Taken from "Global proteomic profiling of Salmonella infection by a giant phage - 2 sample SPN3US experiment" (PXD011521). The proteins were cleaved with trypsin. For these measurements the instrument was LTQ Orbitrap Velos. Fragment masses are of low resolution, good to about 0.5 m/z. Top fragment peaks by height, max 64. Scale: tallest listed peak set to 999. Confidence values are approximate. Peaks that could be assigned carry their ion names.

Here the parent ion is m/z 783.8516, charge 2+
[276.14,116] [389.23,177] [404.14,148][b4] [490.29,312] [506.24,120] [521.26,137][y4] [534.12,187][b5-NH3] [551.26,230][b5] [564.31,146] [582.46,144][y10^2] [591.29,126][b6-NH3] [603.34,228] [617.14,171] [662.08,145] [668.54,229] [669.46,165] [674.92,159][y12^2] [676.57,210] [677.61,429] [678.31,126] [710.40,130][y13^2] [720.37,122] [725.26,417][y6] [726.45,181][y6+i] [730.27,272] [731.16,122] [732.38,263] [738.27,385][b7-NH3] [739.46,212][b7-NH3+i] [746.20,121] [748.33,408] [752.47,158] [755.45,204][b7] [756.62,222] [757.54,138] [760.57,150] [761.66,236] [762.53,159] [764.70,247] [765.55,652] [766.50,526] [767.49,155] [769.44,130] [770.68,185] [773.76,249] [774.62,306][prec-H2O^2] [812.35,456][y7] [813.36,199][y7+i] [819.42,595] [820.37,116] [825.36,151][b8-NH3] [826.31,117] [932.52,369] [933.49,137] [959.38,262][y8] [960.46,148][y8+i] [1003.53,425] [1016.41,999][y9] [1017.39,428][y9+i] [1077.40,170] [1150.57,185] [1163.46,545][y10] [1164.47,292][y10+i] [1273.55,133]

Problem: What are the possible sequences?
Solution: FANAFGFSGFNEMK
Confidence: 99%
Close rivals: none found

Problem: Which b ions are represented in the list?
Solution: b4, b5 and b7.

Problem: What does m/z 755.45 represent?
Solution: What appears at m/z 755.45 is b7, namely the first 7 residues (FANAFGF), charge 1+.

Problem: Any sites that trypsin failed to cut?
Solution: None present.